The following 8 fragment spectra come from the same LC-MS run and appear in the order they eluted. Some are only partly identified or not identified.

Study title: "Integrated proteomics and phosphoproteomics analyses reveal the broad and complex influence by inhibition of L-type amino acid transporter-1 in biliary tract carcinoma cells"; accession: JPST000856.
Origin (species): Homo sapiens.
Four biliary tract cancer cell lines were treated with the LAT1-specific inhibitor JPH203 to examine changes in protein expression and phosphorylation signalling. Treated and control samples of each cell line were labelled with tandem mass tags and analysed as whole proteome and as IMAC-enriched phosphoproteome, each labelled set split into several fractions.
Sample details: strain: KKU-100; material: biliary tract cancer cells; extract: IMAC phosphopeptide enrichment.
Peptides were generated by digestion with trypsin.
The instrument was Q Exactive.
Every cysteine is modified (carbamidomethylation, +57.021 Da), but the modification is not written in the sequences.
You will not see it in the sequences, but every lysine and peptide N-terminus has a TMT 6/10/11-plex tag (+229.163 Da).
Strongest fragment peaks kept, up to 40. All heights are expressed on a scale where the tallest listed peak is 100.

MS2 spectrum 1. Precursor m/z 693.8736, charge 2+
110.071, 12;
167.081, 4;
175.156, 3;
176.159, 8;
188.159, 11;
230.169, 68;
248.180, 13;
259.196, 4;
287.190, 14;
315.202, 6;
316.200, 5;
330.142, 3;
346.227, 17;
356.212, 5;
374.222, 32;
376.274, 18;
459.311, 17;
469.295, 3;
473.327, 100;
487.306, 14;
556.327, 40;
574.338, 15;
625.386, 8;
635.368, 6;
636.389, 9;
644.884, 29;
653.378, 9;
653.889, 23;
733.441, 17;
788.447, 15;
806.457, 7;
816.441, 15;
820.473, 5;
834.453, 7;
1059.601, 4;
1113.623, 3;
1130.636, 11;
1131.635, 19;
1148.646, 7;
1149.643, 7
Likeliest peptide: GSIS(+79.97)PYPK (very high)
Chemical formula: C55[13C]8H102N11[15N]2O19P
Calculated monoisotopic mass: 1385.7362 Da
Error: -2.5 ppm
Explained intensity: 67%
Bond coverage: 7 of 7
Termini: one end was not made by the enzyme
Ion assignments: y1 = 376.274 | y2 = 473.327 | y3 = 636.389 | y4 = 733.441 | b1 = 287.190 | b2 = 374.222 | b3 = 487.306 | b2-18 = 356.212 | b3-18 = 469.295 | b4-98 = 556.327 | b5-98 = 653.378 | b6-98 = 816.441 | a1 = 259.196 | a2 = 346.227 | a3 = 459.311 | parent-98^2 = 644.884 | whole tag = 230.169

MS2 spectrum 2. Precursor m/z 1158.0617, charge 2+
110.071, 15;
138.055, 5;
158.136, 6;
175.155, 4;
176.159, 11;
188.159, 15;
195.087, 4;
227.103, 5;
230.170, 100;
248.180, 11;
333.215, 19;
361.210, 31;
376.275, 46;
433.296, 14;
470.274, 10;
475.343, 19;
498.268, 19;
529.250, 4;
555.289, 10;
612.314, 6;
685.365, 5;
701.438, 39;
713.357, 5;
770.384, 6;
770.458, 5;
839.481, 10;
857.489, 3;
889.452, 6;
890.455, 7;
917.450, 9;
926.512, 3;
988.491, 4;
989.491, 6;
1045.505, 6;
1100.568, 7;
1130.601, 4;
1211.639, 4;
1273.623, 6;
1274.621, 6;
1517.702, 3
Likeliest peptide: MHGGTGFAGIDSSS(+79.97)PEVK (high)
Chemical formula: C91[13C]8H158N23[15N]2O34PS
Calculated monoisotopic mass: 2314.1070 Da
Error: +0.8 ppm
Explained intensity: 77%
Bond coverage: 13 of 17
Termini: one end was not made by the enzyme
Ion assignments: y1 = 376.275 | y2 = 475.343 | y4 = 701.438 | b1 = 361.210 | b2 = 498.268 | b3 = 555.289 | b4 = 612.314 | b5 = 713.357 | b6 = 770.384 | b7 = 917.450 | b8 = 988.491 | b9 = 1045.505 | b11 = 1273.623 | y5-98 = 770.458 | y6-98 = 857.489 | a1 = 333.215 | a2 = 470.274 | a5 = 685.365 | a7 = 889.452 | int. HG = 195.087 | int. PE = 227.103 | imm H = 110.071 | whole tag = 230.170 | b11 M+1 = 1274.621

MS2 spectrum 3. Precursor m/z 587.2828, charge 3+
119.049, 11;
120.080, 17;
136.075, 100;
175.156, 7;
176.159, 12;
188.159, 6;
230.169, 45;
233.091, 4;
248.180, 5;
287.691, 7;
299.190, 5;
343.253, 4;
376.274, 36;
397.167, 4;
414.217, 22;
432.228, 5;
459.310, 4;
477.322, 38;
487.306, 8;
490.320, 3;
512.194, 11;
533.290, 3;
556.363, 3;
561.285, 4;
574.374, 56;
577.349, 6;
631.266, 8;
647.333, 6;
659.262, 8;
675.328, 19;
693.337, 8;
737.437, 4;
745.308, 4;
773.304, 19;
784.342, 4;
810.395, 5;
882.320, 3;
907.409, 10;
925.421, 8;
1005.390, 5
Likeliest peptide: S(+79.97)DFNYSYPTK (very high)
Chemical formula: C72[13C]8H117N14[15N]2O26P
Calculated monoisotopic mass: 1758.8272 Da
Error: -0.3 ppm
Explained intensity: 78%
Bond coverage: 8 of 9
Termini: one end was not made by the enzyme
Ion assignments: y1 = 376.274 | y2 = 477.322 | y3 = 574.374 | y3^2 = 287.691 | y4 = 737.437 | b1 = 397.167 | b2 = 512.194 | b3 = 659.262 | b4 = 773.304 | y2-18 = 459.310 | y3-18 = 556.363 | b2-98 = 414.217 | b3-98 = 561.285 | b4-98 = 675.328 | b6-98 = 925.421 | b6-18 = 1005.390 | a3 = 631.266 | a4 = 745.308 | imm F = 120.080 | imm Y = 136.075 | whole tag = 230.169

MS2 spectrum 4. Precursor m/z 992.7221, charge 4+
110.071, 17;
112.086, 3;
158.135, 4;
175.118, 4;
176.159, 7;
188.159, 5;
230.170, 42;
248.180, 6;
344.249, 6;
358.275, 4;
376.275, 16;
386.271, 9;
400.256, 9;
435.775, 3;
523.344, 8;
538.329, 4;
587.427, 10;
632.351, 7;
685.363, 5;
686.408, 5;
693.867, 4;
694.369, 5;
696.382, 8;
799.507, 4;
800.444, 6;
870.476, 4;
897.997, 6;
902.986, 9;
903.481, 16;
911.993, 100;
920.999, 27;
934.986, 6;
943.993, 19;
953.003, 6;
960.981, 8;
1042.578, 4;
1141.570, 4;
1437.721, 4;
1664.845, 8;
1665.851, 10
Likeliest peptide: KPDAYTEQLHNEEENEDARS(+79.97)MAAAAASLGGPR via the M+1 peak (low); or KPDAY(+79.97)TEQLHNEEENEDARSMAAAAASLGGPR via the M+1 peak (very low); or KPDAYT(+79.97)EQLHNEEENEDARSMAAAAASLGGPR via the M+1 peak (very low); or KPDAYTEQLHN(+0.98)EEENEDARS(+79.97)MAAAAASLGGPR (very low)
Ion assignments under the best match: y1 = 175.118 | y10 = 870.476 | b1 = 587.427 | b3 = 799.507 | b3^2 = 400.256 | b4^2 = 435.775 | b7^2 = 632.351 | b8^2 = 696.382 | y13-98 = 1141.570 | imm H = 110.071 | imm R-17 = 112.086 | whole tag = 230.170

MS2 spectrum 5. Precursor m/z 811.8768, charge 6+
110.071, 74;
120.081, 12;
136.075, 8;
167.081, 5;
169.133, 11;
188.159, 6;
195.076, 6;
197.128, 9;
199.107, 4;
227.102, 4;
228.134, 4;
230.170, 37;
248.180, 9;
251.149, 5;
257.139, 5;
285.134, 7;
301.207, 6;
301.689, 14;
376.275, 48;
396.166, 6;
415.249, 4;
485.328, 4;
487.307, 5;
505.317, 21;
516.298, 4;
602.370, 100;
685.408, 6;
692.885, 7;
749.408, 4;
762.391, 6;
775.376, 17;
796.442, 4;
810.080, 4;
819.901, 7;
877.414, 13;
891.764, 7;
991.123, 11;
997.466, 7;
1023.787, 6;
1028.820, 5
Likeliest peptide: ANTSGDFEKDDDAYKT(+79.97)EDS(+79.97)DDIHFEPVVQM(+15.99)PEK via the M+1 peak (low); or ANTSGDFEKDDDAY(+79.97)KTEDS(+79.97)DDIHFEPVVQM(+15.99)PEK via the M+1 peak (very low); or ANTSGDFEKDDDAY(+79.97)KT(+79.97)EDSDDIHFEPVVQM(+15.99)PEK via the M+1 peak (very low)
Ion assignments under the best match: y1 = 376.275 | y2 = 505.317 | y3 = 602.370 | y3^2 = 301.689 | y4 = 749.408 | b1 = 301.207 | b2 = 415.249 | b3 = 516.298 | b6 = 775.376 | b10^2 = 762.391 | b11^2 = 819.901 | b12^2 = 877.414 | y2-18 = 487.307 | y4-64 = 685.408 | int. PV-28 = 169.133 | int. PV = 197.128 | int. EP-28 = 199.107 | int. EP = 227.102 | int. VQ = 228.134 | int. IH = 251.149 | int. HF-28 = 257.139 | int. HF = 285.134 | imm H = 110.071 | imm F = 120.081 | imm Y = 136.075 | whole tag = 230.170

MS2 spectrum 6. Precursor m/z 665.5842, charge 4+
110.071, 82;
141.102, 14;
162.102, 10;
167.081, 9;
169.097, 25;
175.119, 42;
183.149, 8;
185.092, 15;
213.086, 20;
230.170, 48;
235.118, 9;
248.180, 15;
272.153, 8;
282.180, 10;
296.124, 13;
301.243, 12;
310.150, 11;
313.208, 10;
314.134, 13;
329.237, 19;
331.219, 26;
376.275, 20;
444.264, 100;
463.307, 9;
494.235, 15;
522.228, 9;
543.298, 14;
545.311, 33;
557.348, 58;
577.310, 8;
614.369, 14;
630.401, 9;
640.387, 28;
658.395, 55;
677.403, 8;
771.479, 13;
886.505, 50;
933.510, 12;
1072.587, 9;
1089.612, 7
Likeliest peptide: VDLTLDPDTAHPALM(+15.99)LS(+79.97)PDRR via the M+1 peak (high)
Chemical formula: C108[13C]4H186N30[15N]O39PS
Calculated monoisotopic mass: 2657.3087 Da
Explained intensity: 81%
Bond coverage: 9 of 20
Ion assignments: y1 = 175.119 | y2 = 331.219 | y4 = 543.298 | y4^2 = 272.153 | b1 = 329.237 | b2 = 444.264 | b3 = 557.348 | b4 = 658.395 | b5 = 771.479 | b6 = 886.505 | y2-18 = 313.208 | y10-98^2 = 577.310 | b4-18 = 640.387 | a1 = 301.243 | a4 = 630.401 | int. PA-28 = 141.102 | int. PA = 169.097 | int. DP-28 = 185.092 | int. DP = 213.086 | int. HP = 235.118 | int. PAL = 282.180 | int. PDT-18 = 296.124 | int. TAH = 310.150 | int. PDT = 314.134 | int. PDTAH = 522.228 | imm H = 110.071 | whole tag = 230.170

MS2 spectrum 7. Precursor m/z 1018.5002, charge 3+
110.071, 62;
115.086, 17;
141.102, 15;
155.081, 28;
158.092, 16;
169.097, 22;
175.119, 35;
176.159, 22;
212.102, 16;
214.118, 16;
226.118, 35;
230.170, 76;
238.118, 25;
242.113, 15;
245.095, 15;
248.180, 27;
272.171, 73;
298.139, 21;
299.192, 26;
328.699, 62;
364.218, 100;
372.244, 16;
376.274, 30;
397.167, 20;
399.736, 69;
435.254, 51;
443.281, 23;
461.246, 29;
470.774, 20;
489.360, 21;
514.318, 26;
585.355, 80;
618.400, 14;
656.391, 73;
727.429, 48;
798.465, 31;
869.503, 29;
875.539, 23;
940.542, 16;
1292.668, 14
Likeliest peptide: AAAAAAAAAAAAAS(+79.97)VGGTIPGPGPGGGQGPGEGGE (low); or AAAAAAAAAAAAASVGGT(+79.97)IPGPGPGGGQGPGEGGE (low)
Ion assignments under the best match: b2 = 372.244 | b3 = 443.281 | b4 = 514.318 | b5 = 585.355 | b6 = 656.391 | b7 = 727.429 | b8 = 798.465 | b9 = 869.503 | b10 = 940.542 | int. GPG = 212.102 | int. AAA = 214.118 | whole tag = 230.170

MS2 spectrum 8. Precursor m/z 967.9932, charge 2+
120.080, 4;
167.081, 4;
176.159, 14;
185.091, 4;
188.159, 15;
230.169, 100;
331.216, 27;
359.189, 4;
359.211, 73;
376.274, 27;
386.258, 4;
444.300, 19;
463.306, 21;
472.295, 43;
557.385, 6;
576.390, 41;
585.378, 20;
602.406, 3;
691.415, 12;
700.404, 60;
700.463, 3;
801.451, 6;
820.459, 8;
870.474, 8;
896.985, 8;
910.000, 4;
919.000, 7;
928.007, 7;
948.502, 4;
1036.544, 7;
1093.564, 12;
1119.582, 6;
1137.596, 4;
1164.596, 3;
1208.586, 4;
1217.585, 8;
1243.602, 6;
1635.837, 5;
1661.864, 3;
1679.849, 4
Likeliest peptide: ELLDTS(+79.97)FEDLSK (very high)
Chemical formula: C77[13C]8H138N15[15N]2O31P
Calculated monoisotopic mass: 1933.9691 Da
Error: +1.4 ppm
Explained intensity: 80%
Bond coverage: 10 of 11
Ion assignments: y1 = 376.274 | y2 = 463.306 | y3 = 576.390 | y4 = 691.415 | y5 = 820.459 | b1 = 359.211 | b2 = 472.295 | b3 = 585.378 | b4 = 700.404 | b5 = 801.451 | y7-98 = 1036.544 | y8-98 = 1137.596 | b6-98 = 870.474 | a1 = 331.216 | a2 = 444.300 | a3 = 557.385 | parent-98^2 = 919.000 | imm F = 120.080 | whole tag = 230.169